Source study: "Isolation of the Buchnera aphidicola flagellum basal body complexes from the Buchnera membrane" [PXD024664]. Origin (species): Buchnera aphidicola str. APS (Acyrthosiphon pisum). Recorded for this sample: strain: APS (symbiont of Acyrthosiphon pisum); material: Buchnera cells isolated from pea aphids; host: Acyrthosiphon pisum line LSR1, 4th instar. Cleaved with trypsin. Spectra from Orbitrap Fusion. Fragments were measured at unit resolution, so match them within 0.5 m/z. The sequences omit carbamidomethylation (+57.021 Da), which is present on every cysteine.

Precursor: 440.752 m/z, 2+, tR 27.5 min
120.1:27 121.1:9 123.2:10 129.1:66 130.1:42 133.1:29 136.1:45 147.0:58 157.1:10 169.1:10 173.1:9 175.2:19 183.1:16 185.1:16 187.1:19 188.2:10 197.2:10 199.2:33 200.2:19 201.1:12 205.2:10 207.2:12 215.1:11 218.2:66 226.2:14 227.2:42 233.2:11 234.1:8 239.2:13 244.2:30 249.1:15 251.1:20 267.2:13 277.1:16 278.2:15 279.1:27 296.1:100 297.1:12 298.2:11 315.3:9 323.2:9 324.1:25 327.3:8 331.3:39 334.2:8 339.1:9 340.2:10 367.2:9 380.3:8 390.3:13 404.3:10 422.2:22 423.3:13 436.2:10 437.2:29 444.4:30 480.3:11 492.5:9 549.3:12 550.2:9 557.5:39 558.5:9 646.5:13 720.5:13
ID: CYLIIAK (99%)
Mods: only the fixed ones
Intensity explained: 43%
Bond coverage: 6 of 6
From protein: Isoleucine--tRNA ligase (ileS, P57249)
Neutral mass: 879.489 Da
Order taken from the database: none
Labelled peaks: 129.1 -> y1-H2O; 133.1 -> a1; 136.1 -> imm(Y); 147.0 -> y1; 218.2 -> y2; 296.1 -> a2; 324.1 -> b2; 331.3 -> y3; 437.2 -> b3; 444.4 -> y4; 557.5 -> y5; 558.5 -> y5 isotope; 720.5 -> y6